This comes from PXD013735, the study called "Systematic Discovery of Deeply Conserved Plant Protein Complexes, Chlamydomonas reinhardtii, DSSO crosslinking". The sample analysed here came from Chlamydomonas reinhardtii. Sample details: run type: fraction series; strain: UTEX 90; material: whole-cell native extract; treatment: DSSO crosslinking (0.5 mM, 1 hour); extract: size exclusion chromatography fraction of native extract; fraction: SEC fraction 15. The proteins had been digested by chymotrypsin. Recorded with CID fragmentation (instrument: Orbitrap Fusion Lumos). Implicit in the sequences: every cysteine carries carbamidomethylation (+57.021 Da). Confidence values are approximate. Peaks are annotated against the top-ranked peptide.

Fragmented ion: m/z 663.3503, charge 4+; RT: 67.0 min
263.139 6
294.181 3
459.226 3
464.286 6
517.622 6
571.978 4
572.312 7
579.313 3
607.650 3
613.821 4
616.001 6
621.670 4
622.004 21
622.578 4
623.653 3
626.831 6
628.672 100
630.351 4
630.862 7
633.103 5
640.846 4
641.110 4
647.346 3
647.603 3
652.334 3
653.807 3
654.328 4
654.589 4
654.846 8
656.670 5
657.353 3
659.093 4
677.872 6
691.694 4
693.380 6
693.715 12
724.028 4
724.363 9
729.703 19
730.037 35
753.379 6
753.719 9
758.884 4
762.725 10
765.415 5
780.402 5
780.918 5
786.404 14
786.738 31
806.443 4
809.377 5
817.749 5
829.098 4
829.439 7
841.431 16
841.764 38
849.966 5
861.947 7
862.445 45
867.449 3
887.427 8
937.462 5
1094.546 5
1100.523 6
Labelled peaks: y2 = 294.181; y4 = 464.286; b14^3 = 517.622; b15^3 = 571.978; b15^3 iso1 = 572.312; y5 = 579.313; b11^2 = 613.821; parent-NH3^4 = 659.093; b12^2 = 677.872; y19^3 = 693.380; y19^3 iso1 = 693.715; b20^3 = 729.703; b20^3 iso1 = 730.037; b21^3 = 762.725; y7 = 765.415; b22^3 = 786.404; b22^3 iso1 = 786.738; y22^3 = 817.749; b23^3 = 829.098; b23^3 iso1 = 829.439; y23^3 = 841.431; y23^3 iso1 = 841.764; y9 = 937.462; y10 = 1100.523
Rank 1: KAEEDALRAELKPVYGDSVDVAKF (prob. 0.99)
Molecular formula: C118H188N30O39
Calculated mass: 2649.3650 Da
Precursor mass error: +2.7 ppm
Explained intensity: 43%
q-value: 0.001
Neutral mass: 2649.372 Da
Residues whose order the peaks leave open: E3-D5, A6-L11, P13-V14, G16-D17, S18-V19